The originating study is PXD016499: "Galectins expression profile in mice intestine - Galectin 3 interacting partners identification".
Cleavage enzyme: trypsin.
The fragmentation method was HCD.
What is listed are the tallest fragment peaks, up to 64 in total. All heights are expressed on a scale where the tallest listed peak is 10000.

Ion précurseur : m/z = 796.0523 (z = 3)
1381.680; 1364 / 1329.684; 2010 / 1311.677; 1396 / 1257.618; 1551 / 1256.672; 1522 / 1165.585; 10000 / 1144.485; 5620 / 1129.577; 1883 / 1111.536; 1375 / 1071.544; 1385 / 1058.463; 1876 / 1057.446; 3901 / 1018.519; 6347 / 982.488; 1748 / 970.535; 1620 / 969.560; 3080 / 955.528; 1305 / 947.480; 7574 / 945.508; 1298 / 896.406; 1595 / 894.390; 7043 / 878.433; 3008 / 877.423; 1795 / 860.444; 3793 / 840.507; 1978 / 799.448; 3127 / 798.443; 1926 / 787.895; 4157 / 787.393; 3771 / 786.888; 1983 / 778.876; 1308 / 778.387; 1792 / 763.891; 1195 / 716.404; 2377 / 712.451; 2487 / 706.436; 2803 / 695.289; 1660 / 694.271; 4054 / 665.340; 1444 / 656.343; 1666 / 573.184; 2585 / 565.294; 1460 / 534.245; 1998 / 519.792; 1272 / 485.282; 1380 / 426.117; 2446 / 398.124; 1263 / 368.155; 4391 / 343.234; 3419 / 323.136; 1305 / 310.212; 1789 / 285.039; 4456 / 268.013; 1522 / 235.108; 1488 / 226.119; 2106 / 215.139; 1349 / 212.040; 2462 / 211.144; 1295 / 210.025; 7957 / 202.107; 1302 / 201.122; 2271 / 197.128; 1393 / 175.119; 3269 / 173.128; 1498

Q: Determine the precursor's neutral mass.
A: Take the m/z, subtract 1.00728, multiply what remains by 3, and you get 2385.135 Da.

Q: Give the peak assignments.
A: 175.119 (y1), 534.245 (y4), 694.271 (y5), 894.390 (y7), 1057.446 (y8), 1144.485 (y9), 712.451 (b6), 840.507 (b7), 969.560 (b8), 485.282 (b8++), 1129.577 (b9), 565.294 (b9++), 1329.684 (b11), 665.340 (b11++), 1311.677 (b11-H2O), 656.343 (b11-H2O++), 787.895 (b13-NH3++), 310.212 (internal LPV)

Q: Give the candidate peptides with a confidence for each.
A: VFRLPVQEC[Carbamidomethyl]LSYVTC[Carbamidomethyl]AQC[Carbamidomethyl]R [high]

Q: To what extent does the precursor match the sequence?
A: The expected m/z is 796.0537, making the error -1.7 ppm.

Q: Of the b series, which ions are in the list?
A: b6, b7, b8, b9 and b11.